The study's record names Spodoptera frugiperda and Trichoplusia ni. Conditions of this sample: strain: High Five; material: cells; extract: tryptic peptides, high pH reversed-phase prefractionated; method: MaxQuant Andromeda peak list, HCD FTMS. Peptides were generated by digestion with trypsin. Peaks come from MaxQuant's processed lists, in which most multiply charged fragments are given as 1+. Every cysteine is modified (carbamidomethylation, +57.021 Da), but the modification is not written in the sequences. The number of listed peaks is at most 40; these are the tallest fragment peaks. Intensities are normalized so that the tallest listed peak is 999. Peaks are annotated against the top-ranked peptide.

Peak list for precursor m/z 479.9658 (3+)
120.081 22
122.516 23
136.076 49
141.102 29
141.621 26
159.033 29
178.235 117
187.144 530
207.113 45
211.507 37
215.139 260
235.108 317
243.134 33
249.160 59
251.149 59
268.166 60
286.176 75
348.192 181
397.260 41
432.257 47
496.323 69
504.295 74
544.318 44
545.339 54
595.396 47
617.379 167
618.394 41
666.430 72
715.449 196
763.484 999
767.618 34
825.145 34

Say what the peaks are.
- 136.076: Y immonium
- 187.144: a2
- 207.113: internal AY-CO
- 215.139: b2
- 235.108: internal AY
- 251.149: internal HI
- 268.166: b3-H2O
- 286.176: b3
- 348.192: internal LAY
- 397.260: y3
- 496.323: y4
- 504.295: internal PAVVH
- 544.318: b5-H2O
- 595.396: y5
- 617.379: internal PAVVHI
- 666.430: y6
- 763.484: y7

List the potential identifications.
TLAYLLPAVVHIK (99%)

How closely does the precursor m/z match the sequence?
Error 0.0 ppm vs. calculated m/z 479.9658.

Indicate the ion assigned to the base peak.
The peak at m/z 763.484 is y7: the last 7 residues (PAVVHIK), charge 1+.

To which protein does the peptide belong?
RNA helicase (SFRICE_013641, A0A2H1WQD8, Spodoptera frugiperda), residues 148 to 160 (shared; other genes: 2).